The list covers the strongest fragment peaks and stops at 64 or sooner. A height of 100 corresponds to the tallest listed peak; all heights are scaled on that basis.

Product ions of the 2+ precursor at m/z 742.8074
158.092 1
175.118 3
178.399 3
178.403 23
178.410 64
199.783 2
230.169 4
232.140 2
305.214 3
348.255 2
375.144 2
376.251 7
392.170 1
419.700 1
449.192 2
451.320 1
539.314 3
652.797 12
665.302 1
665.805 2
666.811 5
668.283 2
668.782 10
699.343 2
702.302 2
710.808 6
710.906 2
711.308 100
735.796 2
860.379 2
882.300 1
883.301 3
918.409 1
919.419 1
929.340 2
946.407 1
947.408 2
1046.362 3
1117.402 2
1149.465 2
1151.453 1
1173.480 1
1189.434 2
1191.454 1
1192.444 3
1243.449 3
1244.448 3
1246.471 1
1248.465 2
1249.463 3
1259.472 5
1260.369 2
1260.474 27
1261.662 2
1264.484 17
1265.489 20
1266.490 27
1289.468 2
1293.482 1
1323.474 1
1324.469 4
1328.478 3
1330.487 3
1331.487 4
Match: (tmtpro)-AYC(cam)C(cam)SM(ox)C(cam)GR, 0.90
Chemical formula: C51[13C]7H94N16[15N]2O19S4
Mass error: +0.1 ppm
Intensity explained: 9%
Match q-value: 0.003
Observed mass: 1483.600 Da
Order taken from the database: C4-S5
Peak annotations:
y1: 175.12
y2: 232.14
y3: 392.17
b1: 376.25
b2: 539.31
b3: 699.34
b5: 946.41
y1-17: 158.09
y3-17: 375.14
y7-64: 882.30
a1: 348.26
a5: 918.41
parent-64(2+): 710.81
intact tag: 305.21
a5 iso1: 919.42

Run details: Taxon: Homo sapiens. Digestion of the proteins employed trypsin. Instrument: Orbitrap Fusion Lumos; fragmentation: HCD.